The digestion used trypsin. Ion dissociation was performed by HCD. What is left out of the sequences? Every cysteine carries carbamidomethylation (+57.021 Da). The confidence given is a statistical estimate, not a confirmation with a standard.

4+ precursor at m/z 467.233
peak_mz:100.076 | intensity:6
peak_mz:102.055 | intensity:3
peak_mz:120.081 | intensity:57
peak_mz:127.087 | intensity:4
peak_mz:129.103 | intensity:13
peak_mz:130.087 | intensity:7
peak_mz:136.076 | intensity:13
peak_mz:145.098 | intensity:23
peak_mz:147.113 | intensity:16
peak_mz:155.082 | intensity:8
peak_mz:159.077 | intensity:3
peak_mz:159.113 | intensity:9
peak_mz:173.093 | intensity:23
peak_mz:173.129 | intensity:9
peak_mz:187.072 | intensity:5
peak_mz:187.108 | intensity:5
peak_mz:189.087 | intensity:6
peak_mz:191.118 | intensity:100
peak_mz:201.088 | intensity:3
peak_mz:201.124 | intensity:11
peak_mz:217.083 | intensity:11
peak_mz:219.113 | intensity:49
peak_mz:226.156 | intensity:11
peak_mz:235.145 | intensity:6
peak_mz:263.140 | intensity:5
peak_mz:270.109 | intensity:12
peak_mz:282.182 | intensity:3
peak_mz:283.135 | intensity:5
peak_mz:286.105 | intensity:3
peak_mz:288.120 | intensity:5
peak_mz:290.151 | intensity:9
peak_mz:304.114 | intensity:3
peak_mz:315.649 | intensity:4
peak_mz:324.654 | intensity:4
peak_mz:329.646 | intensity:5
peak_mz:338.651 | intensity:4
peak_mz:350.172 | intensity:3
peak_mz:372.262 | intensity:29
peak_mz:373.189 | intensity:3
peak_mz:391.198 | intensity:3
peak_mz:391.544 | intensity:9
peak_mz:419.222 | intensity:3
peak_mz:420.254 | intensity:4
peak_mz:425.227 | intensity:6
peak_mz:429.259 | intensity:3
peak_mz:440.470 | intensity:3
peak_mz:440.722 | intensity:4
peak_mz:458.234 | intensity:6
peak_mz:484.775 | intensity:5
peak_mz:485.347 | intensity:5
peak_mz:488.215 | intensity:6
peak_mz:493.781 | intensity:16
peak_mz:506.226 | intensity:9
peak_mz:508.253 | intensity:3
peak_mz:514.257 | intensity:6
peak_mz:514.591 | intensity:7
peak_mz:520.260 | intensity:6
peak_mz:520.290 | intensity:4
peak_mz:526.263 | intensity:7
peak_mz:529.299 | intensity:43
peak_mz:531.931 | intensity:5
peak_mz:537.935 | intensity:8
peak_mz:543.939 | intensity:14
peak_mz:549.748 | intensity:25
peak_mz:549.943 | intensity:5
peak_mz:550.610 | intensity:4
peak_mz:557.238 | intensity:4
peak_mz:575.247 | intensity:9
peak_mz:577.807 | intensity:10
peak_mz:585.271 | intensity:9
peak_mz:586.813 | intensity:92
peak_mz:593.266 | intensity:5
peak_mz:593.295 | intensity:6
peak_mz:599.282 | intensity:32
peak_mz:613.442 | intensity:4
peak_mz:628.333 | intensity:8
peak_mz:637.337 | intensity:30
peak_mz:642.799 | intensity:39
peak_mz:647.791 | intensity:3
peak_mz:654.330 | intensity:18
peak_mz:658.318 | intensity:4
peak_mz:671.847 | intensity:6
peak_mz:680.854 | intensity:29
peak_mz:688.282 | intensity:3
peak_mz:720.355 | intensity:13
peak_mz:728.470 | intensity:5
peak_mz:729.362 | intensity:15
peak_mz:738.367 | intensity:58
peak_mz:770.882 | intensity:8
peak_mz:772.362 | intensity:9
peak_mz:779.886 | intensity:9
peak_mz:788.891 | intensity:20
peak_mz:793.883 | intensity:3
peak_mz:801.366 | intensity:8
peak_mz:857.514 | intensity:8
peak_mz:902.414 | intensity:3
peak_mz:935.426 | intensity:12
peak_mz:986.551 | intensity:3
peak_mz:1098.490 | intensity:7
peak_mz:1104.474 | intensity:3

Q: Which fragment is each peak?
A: y(1) 147.11, y(3) 372.26, y(4) 485.35, y(5) 613.44, y(6) 728.47, y(7) 857.51, y(7) 2+ 429.26, y(8) 986.55, y(8) 2+ 493.78, y(9) 2+ 529.30, y(10) 2+ 586.81, y(10) 3+ 391.54, y(11) 2+ 637.34, y(11) 3+ 425.23, y(12) 2+ 680.85, y(13) 2+ 738.37, y(14) 2+ 788.89, y(14) 3+ 526.26, y(15) 3+ 549.94, b(2) 219.11, b(3) 290.15, b(4) 391.20, b(5) 506.23, y(1)-H2O 129.10, y(1)-NH3 130.09, y(7)-H2O 2+ 420.25, y(8)-H2O 2+ 484.78, y(9)-H2O 2+ 520.29, y(10)-H2O 2+ 577.81, y(11)-H2O 2+ 628.33, y(12)-H2O 2+ 671.85, y(13)-H2O 2+ 729.36, y(14)-H2O 2+ 779.89, b(4)-H2O 373.19, b(5)-H2O 488.22, b(6)-H2O 575.25, a(2) 191.12, internal AT-CO 145.10, internal AT-H2O 155.08, internal DA-CO 159.08, internal AT 173.09, internal DA 187.07, internal ST 189.09, internal AE 201.09, internal TD 217.08, internal PK 226.16, internal ATD-H2O 270.11, internal TDS-H2O 286.11, internal ATD 288.12, internal TDS 304.11, imm. E 102.06, imm. F 120.08

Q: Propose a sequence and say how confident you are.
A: AFATDSTDAEEDKIPKK (confident)
Probably co-isolated: ISVYYNEASSHK/3 at m/z 466.56, with b(2) 201.12, y(4) 458.23, y(6) 658.32, y(7) 772.36, y(8) 935.43, y(9) 1098.49